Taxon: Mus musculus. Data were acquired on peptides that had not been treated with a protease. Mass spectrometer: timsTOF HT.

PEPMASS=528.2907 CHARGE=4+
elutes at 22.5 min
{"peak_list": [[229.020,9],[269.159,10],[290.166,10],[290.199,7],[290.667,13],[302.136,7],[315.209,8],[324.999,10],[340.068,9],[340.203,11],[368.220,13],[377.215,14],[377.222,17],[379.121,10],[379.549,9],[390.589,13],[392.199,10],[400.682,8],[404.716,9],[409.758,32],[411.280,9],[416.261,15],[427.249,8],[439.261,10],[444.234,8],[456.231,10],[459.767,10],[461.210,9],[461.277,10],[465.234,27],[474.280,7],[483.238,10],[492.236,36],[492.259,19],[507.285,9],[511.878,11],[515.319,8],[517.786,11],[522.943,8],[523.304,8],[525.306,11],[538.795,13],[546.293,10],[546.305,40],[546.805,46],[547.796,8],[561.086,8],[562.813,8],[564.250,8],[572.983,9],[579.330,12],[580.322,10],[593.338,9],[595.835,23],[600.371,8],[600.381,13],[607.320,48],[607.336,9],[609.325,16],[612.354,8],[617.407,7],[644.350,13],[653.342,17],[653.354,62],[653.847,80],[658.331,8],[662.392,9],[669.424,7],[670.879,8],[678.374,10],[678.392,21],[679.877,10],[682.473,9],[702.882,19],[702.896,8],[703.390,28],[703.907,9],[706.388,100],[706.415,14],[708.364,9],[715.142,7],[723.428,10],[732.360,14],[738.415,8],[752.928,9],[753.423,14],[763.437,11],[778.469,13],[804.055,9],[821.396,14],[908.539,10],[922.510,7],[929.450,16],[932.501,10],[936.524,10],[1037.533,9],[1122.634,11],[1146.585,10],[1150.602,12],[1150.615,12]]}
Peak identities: y2 (269.159); y7++ (409.758); y8++ (474.280); y9++ (517.786); y10++ (546.305); y11++ (595.835); y12++ (653.354); y13++ (702.882); b5 (607.320); b6 (706.388); b10++ (538.795); y12-H2O++ (644.350); b11-NH3 (1146.585); a6 (678.392); y10++ iso1 (546.805); y13++ iso1 (703.390)
ID: SSRIYVVDVGSEPRAPKLH - 0.99
Mods: none | Formula: C93H152N28O28 | Mass error: +0.3 ppm | Bonds covered: 9 of 18 | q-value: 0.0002 | Neutral mass: 2109.134 Da | Stretches of unproven order: S1-Y5, P13-K17, L18-H19